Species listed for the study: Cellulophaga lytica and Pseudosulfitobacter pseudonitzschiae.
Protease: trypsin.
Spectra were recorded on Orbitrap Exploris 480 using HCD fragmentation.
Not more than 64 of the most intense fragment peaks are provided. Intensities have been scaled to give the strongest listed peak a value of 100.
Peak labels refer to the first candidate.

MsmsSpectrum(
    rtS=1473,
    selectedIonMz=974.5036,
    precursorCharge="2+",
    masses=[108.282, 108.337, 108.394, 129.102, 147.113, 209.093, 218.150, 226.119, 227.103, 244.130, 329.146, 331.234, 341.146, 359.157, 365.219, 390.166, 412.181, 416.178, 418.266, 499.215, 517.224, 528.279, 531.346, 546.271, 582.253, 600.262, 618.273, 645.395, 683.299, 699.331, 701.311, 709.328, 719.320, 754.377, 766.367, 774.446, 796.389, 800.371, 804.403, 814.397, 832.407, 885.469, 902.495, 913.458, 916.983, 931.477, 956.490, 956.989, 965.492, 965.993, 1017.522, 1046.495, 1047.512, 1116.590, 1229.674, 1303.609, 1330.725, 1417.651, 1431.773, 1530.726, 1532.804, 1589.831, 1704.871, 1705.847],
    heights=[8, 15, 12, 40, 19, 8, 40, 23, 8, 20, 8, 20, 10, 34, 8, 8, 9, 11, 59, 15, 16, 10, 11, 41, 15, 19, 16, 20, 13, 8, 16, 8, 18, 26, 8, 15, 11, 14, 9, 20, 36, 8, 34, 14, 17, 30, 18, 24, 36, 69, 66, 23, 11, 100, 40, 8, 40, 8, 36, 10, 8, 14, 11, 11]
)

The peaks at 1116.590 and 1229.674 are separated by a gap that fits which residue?
The peaks are 113.084 apart, matching leucine or isoleucine (L/I) with residue mass 113.084.

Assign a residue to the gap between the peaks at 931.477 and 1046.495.
A residue mass of 115.027, that of aspartate (D), matches the observed gap of 115.018.

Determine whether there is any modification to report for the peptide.
None.

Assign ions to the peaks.
y1 +K 147.113; y2 +A 218.150; y3 +L 331.234; y4 +S 418.266; y5 +I 531.346; y6 +N 645.395; y7 +E 774.446; y8 +Q 902.495; y9 +D 1017.522; y10 +V 1116.590; y11 +I 1229.674; y12 +T 1330.725; y13 +T 1431.773; y14 +T 1532.804; y15 +G 1589.831; y16 +D 1704.871; y17++ +K 916.983; b2 +DK 244.130; b3 +D 359.157; b4 +G 416.178; b5 +T 517.224; b6 +T 618.273; b7 +T 719.320; b8 +I 832.407; b9 +V 931.477; b10 +D 1046.495; b12 +QE 1303.609; b13 +N 1417.651; b13++ 709.328; b14 +I 1530.726; y1-H2O 129.102; y8-NH3 885.469; b2-H2O 226.119; b2-NH3 227.103; b3-H2O 341.146; b5-H2O 499.215; b6-H2O 600.262; b7-H2O 701.311; b8-H2O 814.397; b9-H2O 913.458; b15-H2O++ 800.371; precursor-H2O++ 965.492; precursor-NH3++ 965.993

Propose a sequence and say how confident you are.
DKDGTTTIVDQENISLAK
Match probability: 99%
Close rivals: none

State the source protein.
Uncharacterized protein (Celly_0175, F0RGI5, Cellulophaga lytica), residues 4 to 21.

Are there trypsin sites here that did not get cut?
1 altogether: after K2.